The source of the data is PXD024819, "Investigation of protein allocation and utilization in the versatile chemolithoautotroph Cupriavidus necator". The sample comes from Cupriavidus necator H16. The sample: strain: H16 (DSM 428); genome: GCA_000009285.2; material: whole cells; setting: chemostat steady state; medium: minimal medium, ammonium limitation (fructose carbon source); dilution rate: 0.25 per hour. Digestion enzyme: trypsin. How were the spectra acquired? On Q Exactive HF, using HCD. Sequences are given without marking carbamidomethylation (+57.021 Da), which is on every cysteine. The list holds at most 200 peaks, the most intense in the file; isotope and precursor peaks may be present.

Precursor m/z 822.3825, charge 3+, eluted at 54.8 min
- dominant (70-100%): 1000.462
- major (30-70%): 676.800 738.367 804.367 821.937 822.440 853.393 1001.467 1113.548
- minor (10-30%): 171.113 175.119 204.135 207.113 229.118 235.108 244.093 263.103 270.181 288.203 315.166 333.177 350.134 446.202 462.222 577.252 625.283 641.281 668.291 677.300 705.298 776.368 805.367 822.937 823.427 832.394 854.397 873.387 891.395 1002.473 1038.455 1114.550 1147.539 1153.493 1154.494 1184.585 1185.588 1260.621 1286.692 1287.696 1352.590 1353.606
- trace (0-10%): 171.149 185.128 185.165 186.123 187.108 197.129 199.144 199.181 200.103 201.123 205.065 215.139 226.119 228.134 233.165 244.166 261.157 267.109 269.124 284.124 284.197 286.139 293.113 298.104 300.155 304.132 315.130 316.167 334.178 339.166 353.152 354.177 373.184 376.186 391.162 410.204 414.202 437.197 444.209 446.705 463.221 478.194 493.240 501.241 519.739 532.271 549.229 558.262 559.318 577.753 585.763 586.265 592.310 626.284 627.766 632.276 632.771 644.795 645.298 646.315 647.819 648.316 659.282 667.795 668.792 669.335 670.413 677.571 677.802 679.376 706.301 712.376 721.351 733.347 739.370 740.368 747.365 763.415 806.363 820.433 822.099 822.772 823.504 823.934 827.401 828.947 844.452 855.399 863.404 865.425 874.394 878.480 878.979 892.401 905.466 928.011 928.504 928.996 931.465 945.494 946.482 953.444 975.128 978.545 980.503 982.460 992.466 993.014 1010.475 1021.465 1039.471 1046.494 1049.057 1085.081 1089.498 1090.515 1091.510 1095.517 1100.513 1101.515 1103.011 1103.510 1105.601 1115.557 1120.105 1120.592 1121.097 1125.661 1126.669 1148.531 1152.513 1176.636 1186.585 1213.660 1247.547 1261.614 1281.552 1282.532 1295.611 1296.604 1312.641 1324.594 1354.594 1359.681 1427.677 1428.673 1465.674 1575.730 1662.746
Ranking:
- SREQGM(ox)VSFDQALFDLYEEGK, probability 99%
Molecular formula: C107H161N27O38S; Matched intensity: 61%; Bond coverage: 17 of 20; Protein: PilT/PilU family type 4a pilus ATPase (pilU, Q0K743); Location: 317-337; Taxon: Cupriavidus necator; Observed mass: 2464.126 Da
Peak identities:
1000.462  y(8)
1113.548  y(9)
853.393  y(7)
1001.467  y(8) M+1
804.367  b(7)
676.800  b(12)^2
738.367  y(6)
625.283  y(5)
1114.550  y(9) M+1
1184.585  y(10)
891.395  b(8)
705.298  b(6)
1153.493  b(10)
462.222  y(4)
1185.588  y(10) M+1
204.135  y(2)
854.397  y(7) M+1
677.300  a(6)
244.093  int. DQ
1002.473  y(8) M+2
1352.590  b(12)
235.108  int. SF
641.281  b(11)^2
577.252  b(10)^2
333.177  y(3)
350.134  int. SFD
873.387  b(8)-H2O
1154.494  b(10) M+1
207.113  int. SF-CO
315.166  y(3)-H2O
805.367  b(7) M+1
263.103  int. FD
229.118  int. DL
668.291  b(12)-NH3^2
446.202  b(8)^2
776.368  a(7)
1427.677  y(12)
1115.557  y(9) M+2
376.186  int. LFD
444.209  y(4)-H2O
501.241  b(4)
391.162  int. FDQ
315.130  int. EQG
201.123  int. DL-CO
626.284  y(5) M+1
739.370  y(6) M+1
1281.552  b(11)
1312.641  y(11)
667.795  b(12)-H2O^2
1428.673  y(12) M+1
892.401  b(8) M+1
874.394  b(8)-H2O M+1
577.753  b(10)^2 M+1
558.262  b(5)
855.399  y(7) M+2
1089.498  b(10)-CH4SO
353.152  b(6)^2
463.221  y(4) M+1
1295.611  y(11)-NH3
668.792  b(12)-NH3^2 M+1
185.128  int. AL
706.301  b(6) M+1
437.197  b(8)-H2O^2
293.113  int. YE
1186.585  y(10) M+2
205.065  int. GM(ox)
478.194  int. SFDQ
200.103  int. QA
373.184  b(3)
519.739  b(9)^2
1465.674  b(13)
186.123  y(2)-H2O
647.819  y(11)-H2O^2
740.368  b(7)-CH4SO
632.276  b(11)-H2O^2
334.178  int. VSF
233.165  int. LF-CO
648.316  y(11)-H2O^2 M+1
827.401  b(8)-CH4SO
1324.594  a(12)
982.460  y(8)-H2O
733.347  b(13)^2
261.157  int. LF
316.167  int. VSF-H2O
1296.604  y(11)-NH3 M+1
446.705  b(8)^2 M+1
187.108  y(2)-NH3
863.404  a(8)
304.132  int. GM(ox)V